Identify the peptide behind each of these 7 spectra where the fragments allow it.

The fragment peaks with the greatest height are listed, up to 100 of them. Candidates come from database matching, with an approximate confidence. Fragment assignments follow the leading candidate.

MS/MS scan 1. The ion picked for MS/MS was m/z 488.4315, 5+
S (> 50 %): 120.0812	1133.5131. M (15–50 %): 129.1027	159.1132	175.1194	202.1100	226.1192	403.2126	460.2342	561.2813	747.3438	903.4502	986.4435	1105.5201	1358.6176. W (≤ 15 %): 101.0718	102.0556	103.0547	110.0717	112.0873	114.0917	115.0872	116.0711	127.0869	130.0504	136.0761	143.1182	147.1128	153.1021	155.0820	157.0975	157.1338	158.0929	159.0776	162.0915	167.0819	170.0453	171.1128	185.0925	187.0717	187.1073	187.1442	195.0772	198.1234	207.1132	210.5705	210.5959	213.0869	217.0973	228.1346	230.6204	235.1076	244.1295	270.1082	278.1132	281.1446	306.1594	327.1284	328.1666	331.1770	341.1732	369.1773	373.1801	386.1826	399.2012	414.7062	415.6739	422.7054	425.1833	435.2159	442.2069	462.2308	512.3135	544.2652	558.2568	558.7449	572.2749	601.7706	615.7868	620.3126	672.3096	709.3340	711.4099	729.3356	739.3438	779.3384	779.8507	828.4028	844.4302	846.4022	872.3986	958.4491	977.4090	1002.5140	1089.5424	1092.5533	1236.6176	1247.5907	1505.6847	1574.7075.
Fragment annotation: y1 +R at 175.12; y2 +M at 306.16; y3 +P at 403.21; y3 2+ at 202.11; y4 +G at 460.23; y4 2+ at 230.62; y5 +T at 561.28; y5 2+ at 281.14; y7 +GE at 747.34; y8 +V at 846.40; b3 +RFM at 435.22; b4 +H at 572.27; b5 +H at 709.33; b6 +Y at 872.40; b7 +N at 986.44; b8 +F at 1133.51; b9 2+ +P at 615.79; b10 +Q at 1358.62; b11 +F at 1505.68; y1-NH3 at 158.09; y3-NH3 at 386.18; y6-H2O at 672.31; y7-H2O at 729.34; y8-H2O at 828.40; y8-H2O 2+ at 414.71; b8-H2O 2+ at 558.26; b8-NH3 2+ at 558.74; b12-H2O at 1574.71; a7 at 958.45; a8 at 1105.52; internal GP-CO at 127.09; internal VG-CO at 129.10; internal GP at 155.08; internal VG at 157.10; internal TG at 159.08; internal SV-CO at 159.11; internal GE at 187.07; internal SV at 187.11; internal PQ-CO at 198.12; internal FS-CO at 207.11; internal FS-H2O at 217.10; internal PQ at 226.12; internal FS at 235.11; internal SVG at 244.13; internal YN at 278.11; internal YNF at 425.18; imm(Q) at 101.07; imm(E) at 102.06; imm(H) at 110.07; imm(R-NH3) at 112.09; imm(F) at 120.08; imm(Y) at 136.08
Candidate: RFMHHYNFPQFSVGETGPMR
Chance of being right: 99%
Calculated monoisotopic mass: 2437.1208 Da; Error: +0.1 ppm; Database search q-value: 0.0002; Protein's organism: Bacillus subtilis; Observed mass: 2437.121 Da; Order not shown by the fragments: R1-M3, G14-E15

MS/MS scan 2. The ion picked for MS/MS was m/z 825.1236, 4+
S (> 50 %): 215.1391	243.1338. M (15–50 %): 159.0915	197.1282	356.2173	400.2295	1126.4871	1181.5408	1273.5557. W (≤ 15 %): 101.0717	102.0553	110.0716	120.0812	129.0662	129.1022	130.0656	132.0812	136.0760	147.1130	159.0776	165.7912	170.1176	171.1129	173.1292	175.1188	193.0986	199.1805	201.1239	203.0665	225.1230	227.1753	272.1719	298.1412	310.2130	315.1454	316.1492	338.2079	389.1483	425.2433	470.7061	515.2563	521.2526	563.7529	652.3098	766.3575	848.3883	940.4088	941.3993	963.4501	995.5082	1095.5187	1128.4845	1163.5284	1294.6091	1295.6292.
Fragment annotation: y1 +R at 175.12; y2 +P at 272.17; y3 +Q at 400.23; y4 +D at 515.26; y5 +H at 652.31; y6 +N at 766.36; y7 +C[+71.0371] at 940.41; y7 2+ at 470.71; y8 +W at 1126.49; y9 +F at 1273.56; b2 +EI at 243.13; b3 +L at 356.22; b2-H2O at 225.12; b3-H2O at 338.21; b4-H2O at 425.24; a1 at 102.06; a2 at 215.14; internal AG at 129.07; internal TG at 159.08; internal LS-CO at 173.13; internal IL-CO at 199.18; internal LS at 201.12; internal SD at 203.07; internal IL at 227.18; internal LSD-H2O at 298.14; internal WQ at 315.15; internal LSD at 316.15; internal SDW at 389.15; imm(Q) at 101.07; imm(H) at 110.07; imm(F) at 120.08; imm(W) at 159.09
Candidate: EILSDWQTGMHAGGGWNALFWC[+71.0371]NHDQPR
Chance of being right: 90%
Protein's organism: Bacillus subtilis; Observed mass: 3296.465 Da

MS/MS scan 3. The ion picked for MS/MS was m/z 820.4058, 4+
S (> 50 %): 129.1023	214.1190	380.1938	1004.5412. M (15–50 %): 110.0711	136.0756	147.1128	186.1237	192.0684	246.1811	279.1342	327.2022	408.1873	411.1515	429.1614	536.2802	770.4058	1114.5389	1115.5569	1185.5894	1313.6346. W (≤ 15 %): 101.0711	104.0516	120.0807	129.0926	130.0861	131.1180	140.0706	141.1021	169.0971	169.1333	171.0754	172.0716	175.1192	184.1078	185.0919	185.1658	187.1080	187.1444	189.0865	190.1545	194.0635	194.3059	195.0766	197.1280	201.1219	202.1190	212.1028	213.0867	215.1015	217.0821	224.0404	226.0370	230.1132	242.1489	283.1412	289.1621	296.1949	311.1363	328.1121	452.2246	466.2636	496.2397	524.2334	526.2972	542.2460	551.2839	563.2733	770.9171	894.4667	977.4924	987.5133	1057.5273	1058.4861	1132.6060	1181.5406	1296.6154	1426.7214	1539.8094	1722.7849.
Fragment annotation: y1 +K at 147.11; y2 +V at 246.18; y4 +GY at 466.26; y9 at 1004.54; b2 +(-17.03)-QT at 213.09; b3 +D at 328.11; b4 +T at 429.16; b5 +I at 542.25; y1-H2O at 129.10; y1-NH3 at 130.09; y9-NH3 at 987.51; y15-NH3 at 1539.81; y15-NH3 2+ at 770.41; b2-H2O at 195.08; b4-H2O at 411.15; b5-H2O at 524.23; a2 at 185.09; internal VVP at 296.19; imm(Q) at 101.07; imm(M) at 104.05; imm(H) at 110.07; imm(F) at 120.08; imm(Y) at 136.08
Candidate: (-17.03)-QTDTIYFTSHMDTVVPGNGVKPVVENGYVK
Chance of being right: 90%
Calculated monoisotopic mass: 3277.5965 Da; Error: -0.7 ppm; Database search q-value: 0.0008; Protein's organism: Bacillus subtilis; Observed mass: 3277.594 Da; Order not shown by the fragments: Q1-T2, Y6-K21, P22-N26, G27-Y28

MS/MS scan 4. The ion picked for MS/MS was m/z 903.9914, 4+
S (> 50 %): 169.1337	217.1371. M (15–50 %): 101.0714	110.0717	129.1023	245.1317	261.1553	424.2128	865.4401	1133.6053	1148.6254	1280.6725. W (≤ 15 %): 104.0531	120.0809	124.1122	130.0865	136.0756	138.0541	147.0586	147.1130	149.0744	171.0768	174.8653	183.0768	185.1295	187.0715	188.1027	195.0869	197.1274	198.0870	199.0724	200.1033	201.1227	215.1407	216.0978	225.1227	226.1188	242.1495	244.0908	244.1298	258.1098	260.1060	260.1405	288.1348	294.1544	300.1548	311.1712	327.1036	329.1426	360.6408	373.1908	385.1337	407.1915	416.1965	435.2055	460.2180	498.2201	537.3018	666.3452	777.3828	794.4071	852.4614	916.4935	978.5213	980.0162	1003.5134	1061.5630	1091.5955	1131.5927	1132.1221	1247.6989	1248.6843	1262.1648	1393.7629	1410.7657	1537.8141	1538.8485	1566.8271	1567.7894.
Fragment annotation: y1 +K at 147.11; y2 +N at 261.16; y3 +Y at 424.21; y4 +I at 537.30; y5 +E at 666.35; y6 +Q at 794.41; y7 +A at 865.44; y8 +L at 978.52; y9 +L at 1091.60; y10 +G at 1148.63; y11 +V at 1247.70; y12 +Y at 1410.77; y14 +GV at 1566.83; y15 2+ +H at 852.46; b2 +LM at 245.13; b3 +Q at 373.19; b4 +S at 460.22; b28 2+ at 1538.85; y1-H2O at 129.10; y1-NH3 at 130.09; y2-NH3 at 244.13; y3-NH3 at 407.19; y6-NH3 at 777.38; y10-NH3 at 1131.59; y22-H2O 2+ at 1248.68; a2 at 217.14; internal AI at 185.13; internal GE at 187.07; internal QS-CO at 188.10; internal HG at 195.09; internal QS-H2O at 198.09; internal AQ at 200.10; internal QS at 216.10; internal QE at 258.11; internal MQ at 260.11; internal HGV at 294.15; internal GEI at 300.15; internal AQE at 329.14; imm(Q) at 101.07; imm(M) at 104.05; imm(H) at 110.07; imm(Y) at 136.08
Candidate: LMQSGEIINLILRDEAIHGVYVGLLAQEIYNK
Chance of being right: 99%
Calculated monoisotopic mass: 3611.9385 Da; Error: -0.6 ppm; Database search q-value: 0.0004; Protein's organism: Bacillus subtilis; Observed mass: 3611.936 Da; Order not shown by the fragments: L1-M2, G5-I17, G19-V20

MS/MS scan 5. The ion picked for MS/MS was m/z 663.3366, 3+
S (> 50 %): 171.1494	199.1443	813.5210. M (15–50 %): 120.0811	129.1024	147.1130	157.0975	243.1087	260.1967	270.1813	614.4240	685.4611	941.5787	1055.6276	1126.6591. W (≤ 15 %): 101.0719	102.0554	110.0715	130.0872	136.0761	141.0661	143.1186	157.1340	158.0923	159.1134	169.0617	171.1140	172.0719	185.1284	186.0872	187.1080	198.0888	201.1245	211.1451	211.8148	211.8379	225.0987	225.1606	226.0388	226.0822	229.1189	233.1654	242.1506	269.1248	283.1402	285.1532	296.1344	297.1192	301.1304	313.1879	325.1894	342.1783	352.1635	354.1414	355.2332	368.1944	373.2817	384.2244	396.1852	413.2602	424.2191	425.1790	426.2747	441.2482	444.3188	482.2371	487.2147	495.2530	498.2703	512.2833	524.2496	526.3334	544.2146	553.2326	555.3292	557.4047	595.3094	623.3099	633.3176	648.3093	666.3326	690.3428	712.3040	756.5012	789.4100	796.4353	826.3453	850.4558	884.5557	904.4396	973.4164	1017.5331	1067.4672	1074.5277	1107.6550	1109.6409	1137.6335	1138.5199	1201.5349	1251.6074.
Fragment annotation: y1 +K at 147.11; y2 +I at 260.20; y10 at 1138.52; y11 +I at 1251.61; b2 +GV at 157.10; y1-NH3 at 130.09; y10-CH4SO at 1074.53; b4-H2O at 325.19; a2 at 129.10; imm(Q) at 101.07; imm(H) at 110.07
Candidate: GVVSVASHIAGTDM(+15.99)QQMIK
Chance of being right: 80%
Competing matches: GVVSVASHIAGTDMQQM(+15.99)IK (5%)
The peaks do not settle the modification site.
Protein's organism: Bacillus subtilis; Observed mass: 1986.988 Da

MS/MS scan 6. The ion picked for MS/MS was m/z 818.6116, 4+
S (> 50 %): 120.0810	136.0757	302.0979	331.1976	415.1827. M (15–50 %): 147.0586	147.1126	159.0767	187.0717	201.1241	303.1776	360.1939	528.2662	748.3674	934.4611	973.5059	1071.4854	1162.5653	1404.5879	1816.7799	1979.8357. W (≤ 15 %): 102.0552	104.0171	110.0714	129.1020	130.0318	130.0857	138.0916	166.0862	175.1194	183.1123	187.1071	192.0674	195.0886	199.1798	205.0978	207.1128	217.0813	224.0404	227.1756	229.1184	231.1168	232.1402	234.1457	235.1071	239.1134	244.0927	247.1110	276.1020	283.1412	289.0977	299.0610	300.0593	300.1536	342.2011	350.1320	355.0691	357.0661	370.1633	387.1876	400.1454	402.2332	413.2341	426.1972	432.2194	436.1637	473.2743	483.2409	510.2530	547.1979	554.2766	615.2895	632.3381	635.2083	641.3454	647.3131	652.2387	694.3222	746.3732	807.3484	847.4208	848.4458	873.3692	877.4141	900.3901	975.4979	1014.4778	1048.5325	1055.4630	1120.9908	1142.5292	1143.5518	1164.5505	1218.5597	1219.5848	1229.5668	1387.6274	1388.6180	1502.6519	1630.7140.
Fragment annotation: y1 +R at 175.12; y2 +G at 232.14; y3 +A at 303.18; y4 +E at 432.22; y6 +SL at 632.34; y7 +N at 746.37; y8 +M at 877.41; y9 +H at 1014.48; y10 +G at 1071.49; y11 +A at 1142.53; y12 +S at 1229.57; y12 2+ at 615.29; y14 +GT at 1387.63; y14 2+ at 694.32; y15 +D at 1502.65; y16 +Q at 1630.71; y17 2+ +D at 873.37; y18 +A at 1816.78; y19 +Y at 1979.84; y21 2+ +NF at 1120.99; b2 +DA at 187.07; b3 +D at 302.10; b4 +L at 415.18; b5 +L at 528.27; b6 +I at 641.35; y16-NH3 2+ at 807.35; y18-NH3 2+ at 900.39; y20-NH3 2+ at 1055.46; b5-H2O at 510.25; a2 at 159.08; a4 at 387.19; internal IS-H2O at 183.11; internal GH at 195.09; internal LL-CO at 199.18; internal IS at 201.12; internal YA-CO at 207.11; internal SE at 217.08; internal LL at 227.18; internal DL at 229.12; internal YA at 235.11; internal DQ at 244.09; internal C[+71.0371]N at 289.10; internal ADL at 300.15; internal DLL at 342.20; internal YAD at 350.13; internal C[+71.0371]NF at 436.16; imm(E) at 102.06; imm(H) at 110.07; imm(F) at 120.08; imm(Y) at 136.08
Candidate: DADLLISEC[+71.0371]NFYADQDGTSAGHMNSLEAGR
Chance of being right: 90%
Protein's organism: Bacillus subtilis; Observed mass: 3270.417 Da

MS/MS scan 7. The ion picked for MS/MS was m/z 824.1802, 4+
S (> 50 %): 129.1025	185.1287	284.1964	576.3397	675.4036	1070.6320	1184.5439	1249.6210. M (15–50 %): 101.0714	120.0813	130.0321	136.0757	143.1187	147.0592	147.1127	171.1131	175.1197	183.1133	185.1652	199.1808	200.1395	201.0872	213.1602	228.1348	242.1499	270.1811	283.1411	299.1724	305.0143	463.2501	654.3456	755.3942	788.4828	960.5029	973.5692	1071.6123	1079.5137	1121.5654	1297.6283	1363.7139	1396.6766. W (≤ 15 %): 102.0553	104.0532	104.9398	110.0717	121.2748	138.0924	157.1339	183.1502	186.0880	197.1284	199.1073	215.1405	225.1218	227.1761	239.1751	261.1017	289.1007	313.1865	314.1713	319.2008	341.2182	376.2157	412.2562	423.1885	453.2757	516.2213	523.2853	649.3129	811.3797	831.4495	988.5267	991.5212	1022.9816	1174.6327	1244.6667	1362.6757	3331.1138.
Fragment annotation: y1 +K at 147.11; y3 +TA at 319.20; y4 +G at 376.22; y5 +S at 463.25; y6 +I at 576.34; y7 +V at 675.40; y8 +I at 788.48; y10 +GQ at 973.57; y11 +P at 1070.63; y12 +C[+71.0371] at 1244.67; b6 at 654.35; b7 +T at 755.39; b11 at 1184.54; b12 +L at 1297.63; b12 2+ at 649.31; y1-H2O at 129.10; y2-H2O at 200.14; a2 at 183.11; internal PGQ at 283.14; internal LAN at 299.17; internal QLA at 313.19; internal LVQ at 341.22; internal VQLA at 412.26; internal NLNC[+71.0371] at 516.22; imm(Q) at 101.07; imm(E) at 102.06
Candidate: [-17.0265]-QVTDKVTEEGNLVQLANLNC[+71.0371]PGQIVISGTAK
Chance of being right: 90%
Protein's organism: Bacillus subtilis; Observed mass: 3292.692 Da

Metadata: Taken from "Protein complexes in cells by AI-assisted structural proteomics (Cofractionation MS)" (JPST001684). The sample comes from Bacillus subtilis subsp. subtilis str. 168. Enzymatic digestion was performed using trypsin. What were the spectra measured on? Q Exactive.